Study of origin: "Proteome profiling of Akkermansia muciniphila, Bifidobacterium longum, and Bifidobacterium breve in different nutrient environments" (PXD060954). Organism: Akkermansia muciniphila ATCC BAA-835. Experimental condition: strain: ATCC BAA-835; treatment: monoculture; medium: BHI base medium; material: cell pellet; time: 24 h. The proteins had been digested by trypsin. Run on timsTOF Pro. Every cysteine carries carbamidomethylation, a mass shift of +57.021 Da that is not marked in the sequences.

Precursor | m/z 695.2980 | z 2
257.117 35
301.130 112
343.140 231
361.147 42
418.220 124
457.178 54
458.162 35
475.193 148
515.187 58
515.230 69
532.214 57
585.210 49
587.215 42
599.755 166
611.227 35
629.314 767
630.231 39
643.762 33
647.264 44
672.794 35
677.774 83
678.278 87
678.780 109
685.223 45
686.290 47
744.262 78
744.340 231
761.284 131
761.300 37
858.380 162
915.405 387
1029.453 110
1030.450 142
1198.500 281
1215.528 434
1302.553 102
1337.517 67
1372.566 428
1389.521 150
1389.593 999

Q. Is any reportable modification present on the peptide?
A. No, nothing to report.

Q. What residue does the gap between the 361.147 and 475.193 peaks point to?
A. Difference 114.046, in line with asparagine (N) (residue mass 114.043).

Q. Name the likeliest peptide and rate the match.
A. SSWNGNDPNWGR
Match confidence: almost certain

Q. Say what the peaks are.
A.
1389.593 precursor
629.314 y5
1215.528 y10
915.405 y8
1198.500 y10-NH3
744.340 y6
343.140 b3-H2O
599.755 y10-NH3^2
858.380 y7
475.193 b4
761.284 b7
418.220 y3
301.130 int WN
1029.453 y9
1302.553 y11
744.262 b7-NH3
515.230 y9^2
515.187 b5-NH3
532.214 b5
457.178 b4-H2O
686.290 precursor-H2O^2
361.147 b3
458.162 b4-NH3

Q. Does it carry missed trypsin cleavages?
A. None.

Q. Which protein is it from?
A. Arginine biosynthesis bifunctional protein ArgJ (argJ, B2UKZ7), residues 312 to 323.

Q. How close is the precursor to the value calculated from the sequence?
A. By calculation the m/z is 695.3002, which means an error of -3.1 ppm.

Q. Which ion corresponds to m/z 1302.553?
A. m/z 1302.553 is due to y11, that is, the last 11 residues (SWNGNDPNWGR), charge 1+.